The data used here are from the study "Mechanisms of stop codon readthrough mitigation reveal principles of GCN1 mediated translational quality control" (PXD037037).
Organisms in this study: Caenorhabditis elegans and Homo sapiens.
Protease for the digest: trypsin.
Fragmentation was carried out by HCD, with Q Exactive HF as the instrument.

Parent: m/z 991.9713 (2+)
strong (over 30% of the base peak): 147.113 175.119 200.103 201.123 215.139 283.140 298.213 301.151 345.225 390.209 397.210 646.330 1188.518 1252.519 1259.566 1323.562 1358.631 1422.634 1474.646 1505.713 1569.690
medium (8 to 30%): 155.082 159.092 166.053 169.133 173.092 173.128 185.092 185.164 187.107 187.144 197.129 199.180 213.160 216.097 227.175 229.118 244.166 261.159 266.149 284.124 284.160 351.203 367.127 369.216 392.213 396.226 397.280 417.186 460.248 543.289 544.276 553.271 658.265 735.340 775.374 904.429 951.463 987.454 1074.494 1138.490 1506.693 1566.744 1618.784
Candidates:
- QATLFVANSM(+15.99)EEWDAVR (0.99)
Modifications: oxidation on M10 | Molecular formula: C86H131N23O29S | Error: +3.9 ppm | Explained intensity: 49% | From protein: C-type lectin domain-containing protein 91 (clec-91, Q94417) | Location: 110-126 | Stretches of unproven order: Q1-A2, S9-E11, A15-V16
Matched peaks: 159.09 (W immonium) | 175.12 (y1) | 200.10 (b2) | 283.14 (b3-H2O) | 284.12 (b3-NH3) | 301.15 (b3) | 345.23 (y3) | 396.23 (b4-H2O) | 397.21 (b4-NH3) | 460.25 (y4) | 543.29 (b5-H2O) | 544.28 (b5-NH3) | 646.33 (y5) | 775.37 (y6) | 987.45 (y8-CH4SO) | 1138.49 (y9) | 1252.52 (y10) | 1259.57 (y11-CH4SO) | 1323.56 (y11) | 1358.63 (y12-CH4SO) | 1422.63 (y12) | 1569.69 (y13) | 1618.78 (y14-CH4SO)